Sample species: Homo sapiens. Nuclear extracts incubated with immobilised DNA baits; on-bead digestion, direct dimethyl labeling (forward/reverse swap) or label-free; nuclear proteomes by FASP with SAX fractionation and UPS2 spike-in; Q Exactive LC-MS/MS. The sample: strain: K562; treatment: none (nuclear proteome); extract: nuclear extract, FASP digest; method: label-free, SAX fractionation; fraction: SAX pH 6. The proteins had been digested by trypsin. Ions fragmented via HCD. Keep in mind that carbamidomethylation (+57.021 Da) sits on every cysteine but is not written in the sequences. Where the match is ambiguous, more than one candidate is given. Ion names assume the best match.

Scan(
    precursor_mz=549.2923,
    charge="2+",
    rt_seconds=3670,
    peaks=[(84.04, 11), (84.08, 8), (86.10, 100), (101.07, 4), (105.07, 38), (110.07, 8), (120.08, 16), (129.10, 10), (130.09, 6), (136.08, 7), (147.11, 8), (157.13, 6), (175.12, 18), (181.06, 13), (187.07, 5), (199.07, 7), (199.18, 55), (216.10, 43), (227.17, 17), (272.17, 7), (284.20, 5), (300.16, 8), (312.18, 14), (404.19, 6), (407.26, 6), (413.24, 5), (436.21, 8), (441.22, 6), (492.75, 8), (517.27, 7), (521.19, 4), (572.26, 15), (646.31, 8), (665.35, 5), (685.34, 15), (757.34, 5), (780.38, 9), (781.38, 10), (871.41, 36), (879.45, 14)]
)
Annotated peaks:
m/z 175.12: y1
m/z 312.18: y2
m/z 441.22: y3
m/z 572.26: y4
m/z 685.34: y5
m/z 871.41: y7
m/z 436.21: y7++
m/z 492.75: y8++
m/z 227.17: b2
m/z 284.20: b3
m/z 413.24: b4
m/z 199.18: a2
m/z 187.07: internal GE
m/z 300.16: internal LGE
m/z 84.04: immonium E-H2O
m/z 86.10: immonium L/I
m/z 110.07: immonium H
Putative IDs: {"LLGEIMEHR": "near certain, 99%"}
Molecular formula: C47H80N14O14S
Calculated mass: 1096.5699 Da
Precursor error: +0.1 ppm
Share of listed intensity explained: 58%
Cleavages seen: 8 of 8
Species: Homo sapiens